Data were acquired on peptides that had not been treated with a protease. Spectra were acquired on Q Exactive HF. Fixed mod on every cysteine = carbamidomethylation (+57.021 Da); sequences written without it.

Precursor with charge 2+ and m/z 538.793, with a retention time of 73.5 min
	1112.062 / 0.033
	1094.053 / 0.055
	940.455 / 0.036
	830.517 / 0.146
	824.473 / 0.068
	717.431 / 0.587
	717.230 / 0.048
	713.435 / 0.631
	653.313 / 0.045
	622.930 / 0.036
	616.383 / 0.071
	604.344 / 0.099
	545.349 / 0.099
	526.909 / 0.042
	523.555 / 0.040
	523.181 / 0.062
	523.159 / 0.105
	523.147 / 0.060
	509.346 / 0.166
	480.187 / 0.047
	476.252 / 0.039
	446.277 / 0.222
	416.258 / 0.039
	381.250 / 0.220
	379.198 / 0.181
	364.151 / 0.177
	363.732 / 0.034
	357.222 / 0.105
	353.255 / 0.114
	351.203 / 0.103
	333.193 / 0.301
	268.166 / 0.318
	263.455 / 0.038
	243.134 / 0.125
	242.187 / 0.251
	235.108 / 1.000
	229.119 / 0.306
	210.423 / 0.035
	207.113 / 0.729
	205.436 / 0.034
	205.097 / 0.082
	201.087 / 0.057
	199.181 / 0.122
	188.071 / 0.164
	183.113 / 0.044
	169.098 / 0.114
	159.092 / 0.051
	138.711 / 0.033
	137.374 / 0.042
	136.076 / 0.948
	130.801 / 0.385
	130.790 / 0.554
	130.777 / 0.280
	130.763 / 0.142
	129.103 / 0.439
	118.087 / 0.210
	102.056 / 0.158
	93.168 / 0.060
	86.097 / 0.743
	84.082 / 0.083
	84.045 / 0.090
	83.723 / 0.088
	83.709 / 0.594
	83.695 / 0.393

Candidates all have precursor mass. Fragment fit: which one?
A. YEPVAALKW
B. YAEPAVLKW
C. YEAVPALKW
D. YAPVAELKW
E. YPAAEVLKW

Final answer: B, YAEPAVLKW. b and y ions that find a matching peak: 3 for A, 9 for B, 6 for C, 4 for D and 4 for E.

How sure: 99%
Assignments: 235.11 -> b2+ | 136.08 -> imm(Y) | 86.10 -> imm(L/I) | 207.11 -> a2+ | 713.44 -> y6+ | 268.17 -> int. PAV | 333.19 -> y2+ | 242.19 -> int. LK | 446.28 -> y3+ | 381.25 -> int. PAVL | 364.15 -> b3+ | 509.35 -> int. PAVLK | 102.06 -> imm(E) | 169.10 -> int. PA | 357.22 -> y6++ | 545.35 -> y4+ | 84.05 -> imm(E-H2O) | 84.08 -> imm(K-NH3) | 205.10 -> y1+ | 616.38 -> y5+ | 824.47 -> y7-H2O+ | 201.09 -> int. AE | 159.09 -> imm(W)